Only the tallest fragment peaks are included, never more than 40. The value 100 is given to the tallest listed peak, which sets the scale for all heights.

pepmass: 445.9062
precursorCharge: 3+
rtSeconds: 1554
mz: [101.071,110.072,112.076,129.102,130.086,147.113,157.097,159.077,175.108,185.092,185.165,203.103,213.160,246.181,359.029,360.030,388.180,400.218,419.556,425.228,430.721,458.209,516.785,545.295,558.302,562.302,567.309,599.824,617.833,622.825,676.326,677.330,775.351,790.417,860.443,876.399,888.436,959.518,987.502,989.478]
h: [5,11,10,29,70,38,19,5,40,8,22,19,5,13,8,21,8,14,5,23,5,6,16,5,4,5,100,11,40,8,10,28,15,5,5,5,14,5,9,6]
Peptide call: TTTSRAAC[+57.0215]QLVK [probable]
Modified residues: carbamidomethylation on C8
Formula: C54H98N18O19S
Theoretical neutral mass: 1334.6976 Da
Precursor error: -0.6 ppm
Share of listed intensity explained: 61%
Bond coverage: 5 of 11
Organism: Homo sapiens
Observed mass: 1334.697 Da
Order not shown by the fragments: S4-L10
Peak identities:
101.071  imm. Q
129.102  y1-H2O
130.086  y1-NH3
147.113  y1
175.108  a2
185.092  b2-H2O
185.165  internal LV-CO
203.103  b2
213.160  internal LV
246.181  y2
516.785  y9^2+
558.302  y10-H2O^2+
567.309  y10^2+
617.833  y11^2+

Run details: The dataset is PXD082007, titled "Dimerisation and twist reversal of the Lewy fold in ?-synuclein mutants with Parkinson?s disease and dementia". Sample source (organism): Homo sapiens. Conditions of this sample: material: brain; extract: sarkosyl-insoluble fraction; method: label-free LC-MS/MS, Q Exactive Plus. The enzyme used for digestion was trypsin. Fragmentation was done with HCD.